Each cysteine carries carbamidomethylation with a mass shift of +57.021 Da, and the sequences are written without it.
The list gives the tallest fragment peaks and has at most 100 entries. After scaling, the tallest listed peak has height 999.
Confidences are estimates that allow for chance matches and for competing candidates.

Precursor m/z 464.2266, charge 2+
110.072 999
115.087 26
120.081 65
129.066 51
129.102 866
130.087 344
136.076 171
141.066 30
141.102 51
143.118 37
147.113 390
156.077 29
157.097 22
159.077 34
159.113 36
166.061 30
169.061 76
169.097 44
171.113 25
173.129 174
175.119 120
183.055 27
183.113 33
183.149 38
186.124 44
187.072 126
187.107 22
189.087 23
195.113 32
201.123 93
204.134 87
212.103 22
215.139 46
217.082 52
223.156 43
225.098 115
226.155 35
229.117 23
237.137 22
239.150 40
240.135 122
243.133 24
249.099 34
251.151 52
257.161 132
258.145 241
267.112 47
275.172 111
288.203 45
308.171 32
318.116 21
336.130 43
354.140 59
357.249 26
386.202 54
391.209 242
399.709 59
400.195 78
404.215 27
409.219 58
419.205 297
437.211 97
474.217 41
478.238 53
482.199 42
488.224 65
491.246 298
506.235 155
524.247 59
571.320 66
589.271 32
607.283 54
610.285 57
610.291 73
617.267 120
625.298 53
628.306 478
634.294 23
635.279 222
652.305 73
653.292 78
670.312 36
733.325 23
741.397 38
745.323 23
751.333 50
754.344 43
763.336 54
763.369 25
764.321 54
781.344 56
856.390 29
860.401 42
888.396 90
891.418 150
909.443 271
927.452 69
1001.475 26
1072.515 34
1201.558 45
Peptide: EGLHSEQK
Reliability: fairly high
Mods: none | Mass error: -7.7 ppm | Share of listed intensity explained: 64% | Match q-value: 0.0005 | Observed mass: 926.439 Da | Termini: one end was not made by the enzyme
Marked peaks:
- y1+ +K, 147.113
- y2+ +Q, 275.172
- y3+ +E, 404.215
- y4+ +S, 491.246
- y5+ +H, 628.306
- y6+ +L, 741.397
- y7++ +G, 399.709
- b2+ +EG, 187.072
- b4+ +LH, 437.211
- b5+ +S, 524.247
- b6+ +E, 653.292
- b7+ +Q, 781.344
- y1-H2O+, 129.102
- y1-NH3+, 130.087
- y2-H2O+, 257.161
- y2-NH3+, 258.145
- y3-H2O+, 386.202
- y4-NH3+, 474.217
- y5-H2O+, 610.291
- b2-H2O+, 169.061
- b4-H2O+, 419.205
- b5-H2O+, 506.235
- b6-H2O+, 635.279
- b7-H2O+, 763.336
- b7-NH3+, 764.321
- a2+, 159.077
- a4+, 409.219
- a6+, 625.298
- precursor+, 927.452
- internal GL-CO, 143.118
- internal GL, 171.113
- internal SE-CO, 189.087
- internal SE, 217.082
- internal LH-CO, 223.156
- internal HS, 225.098
- internal LH, 251.151
- internal GLH, 308.171
- internal HSE-H2O, 336.130
- internal HSE, 354.140
- internal HSEQ, 482.199
- imm. H, 110.072

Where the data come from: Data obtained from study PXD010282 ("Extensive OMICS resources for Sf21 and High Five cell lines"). Species in the dataset: Spodoptera frugiperda and Trichoplusia ni. Proteogenomic resource study building genome assemblies and gene predictions for the insect cell lines Sf21 (Spodoptera frugiperda) and High Five (Trichoplusia ni). Deep proteomes of each cell line were acquired to validate predicted genes; there is no experimental treatment. Recorded for this sample: strain: Sf21; material: cells; extract: tryptic peptides, high pH reversed-phase prefractionated; method: MaxQuant Andromeda peak list, HCD FTMS. Digestion of the proteins employed trypsin. Multiply charged fragments may be listed at their singly charged m/z, since the data were charge-deconvoluted.